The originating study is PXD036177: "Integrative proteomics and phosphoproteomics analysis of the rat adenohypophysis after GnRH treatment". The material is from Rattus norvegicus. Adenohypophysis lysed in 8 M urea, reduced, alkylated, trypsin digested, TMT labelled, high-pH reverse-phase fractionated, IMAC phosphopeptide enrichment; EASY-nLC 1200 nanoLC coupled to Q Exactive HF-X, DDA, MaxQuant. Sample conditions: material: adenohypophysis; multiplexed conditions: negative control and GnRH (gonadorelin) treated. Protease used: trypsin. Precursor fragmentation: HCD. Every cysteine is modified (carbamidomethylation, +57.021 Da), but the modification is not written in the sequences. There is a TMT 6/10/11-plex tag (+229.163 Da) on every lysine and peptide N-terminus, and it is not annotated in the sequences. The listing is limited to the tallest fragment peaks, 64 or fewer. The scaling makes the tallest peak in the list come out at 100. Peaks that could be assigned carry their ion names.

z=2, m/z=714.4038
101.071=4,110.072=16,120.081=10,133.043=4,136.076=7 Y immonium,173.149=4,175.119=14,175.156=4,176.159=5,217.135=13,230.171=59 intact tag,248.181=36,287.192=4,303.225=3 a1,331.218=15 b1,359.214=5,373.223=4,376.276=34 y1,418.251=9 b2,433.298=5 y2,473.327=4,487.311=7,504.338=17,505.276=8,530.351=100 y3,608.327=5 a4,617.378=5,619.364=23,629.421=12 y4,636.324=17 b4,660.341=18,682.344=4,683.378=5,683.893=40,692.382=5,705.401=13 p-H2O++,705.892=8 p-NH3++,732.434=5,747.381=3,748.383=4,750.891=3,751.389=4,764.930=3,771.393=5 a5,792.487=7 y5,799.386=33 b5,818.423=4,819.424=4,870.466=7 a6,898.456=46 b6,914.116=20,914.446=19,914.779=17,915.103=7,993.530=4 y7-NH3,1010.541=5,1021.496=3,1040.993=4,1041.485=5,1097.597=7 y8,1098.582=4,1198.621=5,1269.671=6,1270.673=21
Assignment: TSSMYVPGK [firm]
Modifications: only the fixed ones | Monoisotopic mass: 1426.7896 Da | Intensity explained: 49% | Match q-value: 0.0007 | Precursor neutral mass: 1426.793 Da | Peptide ends: one end was not made by the enzyme | Residues the ladder does not order: S3-M4